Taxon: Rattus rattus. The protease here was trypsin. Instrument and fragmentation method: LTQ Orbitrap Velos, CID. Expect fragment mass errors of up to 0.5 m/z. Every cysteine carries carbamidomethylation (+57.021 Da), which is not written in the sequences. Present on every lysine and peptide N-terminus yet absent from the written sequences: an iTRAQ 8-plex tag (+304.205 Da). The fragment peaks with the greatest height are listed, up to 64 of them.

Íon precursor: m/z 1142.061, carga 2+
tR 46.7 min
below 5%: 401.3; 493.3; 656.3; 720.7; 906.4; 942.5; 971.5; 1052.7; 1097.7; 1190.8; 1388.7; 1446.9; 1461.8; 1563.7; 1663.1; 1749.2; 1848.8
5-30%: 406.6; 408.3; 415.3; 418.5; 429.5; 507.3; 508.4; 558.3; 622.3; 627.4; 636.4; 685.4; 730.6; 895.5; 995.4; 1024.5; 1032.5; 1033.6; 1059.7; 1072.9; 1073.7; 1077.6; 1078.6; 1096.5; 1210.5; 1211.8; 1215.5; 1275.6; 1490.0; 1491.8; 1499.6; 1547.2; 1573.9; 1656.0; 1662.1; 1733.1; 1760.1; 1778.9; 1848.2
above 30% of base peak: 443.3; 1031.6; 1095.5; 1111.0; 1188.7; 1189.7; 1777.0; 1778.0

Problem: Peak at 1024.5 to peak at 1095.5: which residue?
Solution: The difference is 71.0, which corresponds to alanine (A), residue mass 71.0.

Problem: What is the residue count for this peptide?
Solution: A total of 17 residues.

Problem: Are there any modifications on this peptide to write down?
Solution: Yes. To be listed: oxidation on M15.

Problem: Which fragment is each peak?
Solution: b7 (1188.7), b13 (1777.0), b7+i (1189.7), b13+i (1778.0), y10 (1095.5), b6 (1073.7), y11 (1210.5), y10+i (1096.5), b10 (1490.0), b1 (418.5), b12 (1662.1), b3-NH3 (685.4), b11-NH3 (1573.9), y9 (1024.5), b13-NH3 (1760.1), y4 (507.3), y5 (622.3), y10-H2O (1077.6), b14 (1848.2), y16-NH3 (1848.8), a10 (1461.8), b12+i (1663.1), y8-NH3 (906.4), y14-H2O (1563.7)

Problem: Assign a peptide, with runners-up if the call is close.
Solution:
  LQRELEDATETADAM[Oxidation]NR (0.99)

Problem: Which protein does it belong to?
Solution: Myosin-9 (Myh9, Q62812, Rattus norvegicus), residues 1897 to 1913.

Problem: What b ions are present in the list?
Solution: b1, b6, b7, b10, b12, b13 and b14.